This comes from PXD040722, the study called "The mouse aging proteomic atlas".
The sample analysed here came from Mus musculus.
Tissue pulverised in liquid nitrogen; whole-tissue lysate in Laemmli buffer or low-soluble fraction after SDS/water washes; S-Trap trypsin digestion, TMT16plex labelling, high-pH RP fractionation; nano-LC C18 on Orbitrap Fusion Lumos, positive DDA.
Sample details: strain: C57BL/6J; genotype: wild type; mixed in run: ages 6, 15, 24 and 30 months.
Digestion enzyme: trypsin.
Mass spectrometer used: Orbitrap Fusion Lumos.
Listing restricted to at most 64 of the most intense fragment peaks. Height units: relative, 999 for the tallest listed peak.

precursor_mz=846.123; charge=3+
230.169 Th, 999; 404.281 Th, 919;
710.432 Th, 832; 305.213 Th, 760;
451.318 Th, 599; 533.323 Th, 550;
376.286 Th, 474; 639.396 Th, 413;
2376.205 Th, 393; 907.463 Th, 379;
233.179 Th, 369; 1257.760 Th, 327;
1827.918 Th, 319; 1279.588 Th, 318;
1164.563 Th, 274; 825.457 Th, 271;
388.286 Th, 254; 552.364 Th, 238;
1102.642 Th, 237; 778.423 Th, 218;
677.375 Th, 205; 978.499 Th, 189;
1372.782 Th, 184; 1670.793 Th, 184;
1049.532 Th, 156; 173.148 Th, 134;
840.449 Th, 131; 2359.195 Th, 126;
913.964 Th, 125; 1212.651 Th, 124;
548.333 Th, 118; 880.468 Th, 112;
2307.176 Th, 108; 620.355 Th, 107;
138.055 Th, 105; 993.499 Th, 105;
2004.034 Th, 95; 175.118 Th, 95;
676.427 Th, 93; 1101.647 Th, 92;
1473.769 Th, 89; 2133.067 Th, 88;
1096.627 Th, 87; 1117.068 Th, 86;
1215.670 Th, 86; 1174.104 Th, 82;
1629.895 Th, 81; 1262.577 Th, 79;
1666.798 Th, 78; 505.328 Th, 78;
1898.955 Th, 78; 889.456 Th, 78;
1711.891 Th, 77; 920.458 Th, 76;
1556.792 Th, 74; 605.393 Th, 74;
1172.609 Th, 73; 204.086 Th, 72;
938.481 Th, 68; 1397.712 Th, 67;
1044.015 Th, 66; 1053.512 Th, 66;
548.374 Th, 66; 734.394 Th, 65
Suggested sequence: (+304.21)-VESGTEAADDK(+304.21)DASTK(+304.21)
Conf.: firm
Calculated mass: 2535.3486 Da
Species: Mus musculus
Identified fragments: b1 (404.28), y4 (710.43), intact tag (305.21), y1 (451.32), b2 (533.32), a1 (376.29), y3 (639.40), b6 (907.46), y6 (1257.76), b10 (1279.59), b9 (1164.56), y5 (825.46), y2 (552.36), b5 (778.42), b4 (677.38), b7 (978.50), y7 (1372.78), b8 (1049.53), parent-17^3 (840.45), b12^2 (913.96), internal-DK(+304.21) (548.33), b3 (620.36), y14 (2004.03), y15 (2133.07), y10 (1629.90), a2 (505.33), b6-18 (889.46), b11 (1711.89), internal-ADDK(+304.21) (734.39)